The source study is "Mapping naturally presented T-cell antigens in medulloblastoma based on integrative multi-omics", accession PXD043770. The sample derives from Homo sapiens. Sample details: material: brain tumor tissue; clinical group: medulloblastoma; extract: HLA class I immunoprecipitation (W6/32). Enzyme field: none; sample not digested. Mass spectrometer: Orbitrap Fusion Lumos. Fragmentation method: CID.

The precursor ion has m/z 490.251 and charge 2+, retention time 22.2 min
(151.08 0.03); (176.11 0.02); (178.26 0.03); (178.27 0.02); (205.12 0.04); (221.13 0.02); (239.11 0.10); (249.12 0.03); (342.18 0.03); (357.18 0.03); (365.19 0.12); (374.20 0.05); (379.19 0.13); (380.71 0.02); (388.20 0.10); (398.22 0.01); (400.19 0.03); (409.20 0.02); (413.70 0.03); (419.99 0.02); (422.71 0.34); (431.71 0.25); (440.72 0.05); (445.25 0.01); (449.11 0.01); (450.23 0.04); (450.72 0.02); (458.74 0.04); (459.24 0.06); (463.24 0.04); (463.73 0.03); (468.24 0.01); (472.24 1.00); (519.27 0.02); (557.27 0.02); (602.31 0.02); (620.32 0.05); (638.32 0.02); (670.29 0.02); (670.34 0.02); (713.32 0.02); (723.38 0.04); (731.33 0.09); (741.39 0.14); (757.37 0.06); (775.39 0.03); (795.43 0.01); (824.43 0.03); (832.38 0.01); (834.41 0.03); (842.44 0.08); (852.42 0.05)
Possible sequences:
  HTALNTHSV (prob. 0.99)
Mods: none | Molecular formula: C41H66N14O14 | Explained intensity: 42% | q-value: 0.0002 | Organism: Homo sapiens | Precursor neutral mass: 978.487 Da
Interpreted peaks: 422.71: b8-H2O 2+, 431.71: b8 2+, 741.39: y7, 379.19: b7-H2O 2+, 388.20: b7 2+, 239.11: b2, 842.44: y8, 757.37: b7-H2O, 620.32: b6-H2O, 723.38: y7-H2O, 205.12: y2, 775.39: b7, 824.43: y8-H2O, 342.18: y3, 638.32: b6, 557.27: y5, 519.27: b5-H2O